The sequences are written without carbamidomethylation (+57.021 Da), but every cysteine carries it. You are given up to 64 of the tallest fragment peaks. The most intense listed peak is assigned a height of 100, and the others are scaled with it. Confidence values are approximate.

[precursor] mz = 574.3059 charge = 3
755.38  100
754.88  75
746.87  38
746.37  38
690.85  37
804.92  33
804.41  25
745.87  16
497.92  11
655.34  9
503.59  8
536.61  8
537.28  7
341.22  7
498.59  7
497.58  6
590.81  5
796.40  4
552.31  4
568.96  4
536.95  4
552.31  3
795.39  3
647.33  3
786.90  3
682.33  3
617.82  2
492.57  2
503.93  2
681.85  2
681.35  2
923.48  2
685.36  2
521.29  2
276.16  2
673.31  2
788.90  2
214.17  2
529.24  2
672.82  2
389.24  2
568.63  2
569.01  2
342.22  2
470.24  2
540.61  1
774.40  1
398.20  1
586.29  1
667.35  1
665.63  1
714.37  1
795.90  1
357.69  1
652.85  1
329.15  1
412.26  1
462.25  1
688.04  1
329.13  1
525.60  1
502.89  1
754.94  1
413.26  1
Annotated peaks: 276.16 -> y2+; 341.22 -> b3+; 389.24 -> y3+; 398.20 -> y6++; 412.26 -> b4+; 462.25 -> y7++; 503.59 -> y12+++; 552.31 -> y4+; 568.63 -> p-NH3+++; 590.81 -> y9++; 655.34 -> y10++; 681.35 -> y5+; 681.85 -> y11-H2O++; 682.33 -> y11-NH3++; 690.85 -> y11++; 714.37 -> b12-H2O++; 745.87 -> y12-H2O++; 746.37 -> y12-NH3++; 746.87 -> y12-NH3++ isotope; 754.88 -> y12++; 755.38 -> y12++ isotope; 795.39 -> y6+; 795.90 -> y13-NH3++; 804.41 -> y13++; 804.92 -> y13++ isotope; 923.48 -> y7+
Peptide call: LVQAEKEKNEYLEK [high, 99%]
Mods: none | Chemical formula: C76H125N19O26 | Monoisotopic mass: 1719.9043 Da | Intensity explained: 80% | Precursor neutral mass: 1719.896 Da

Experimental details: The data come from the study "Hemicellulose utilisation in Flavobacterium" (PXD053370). Species sampled: Flavobacterium sp. F52. Cultures harvested at mid-late growth, lysed by boiling in LDS buffer, single SDS-PAGE gel band excised, reduced/alkylated, trypsin digested; nanoLC-ESI-MS/MS on Orbitrap Fusion, 60 min gradient, 25 cm column; MaxQuant LFQ. The sample: strain: DSM2064 (UW101); material: whole cells; medium: minimal A medium with glucose. Proteins were digested with trypsin. Recorded on Orbitrap Fusion.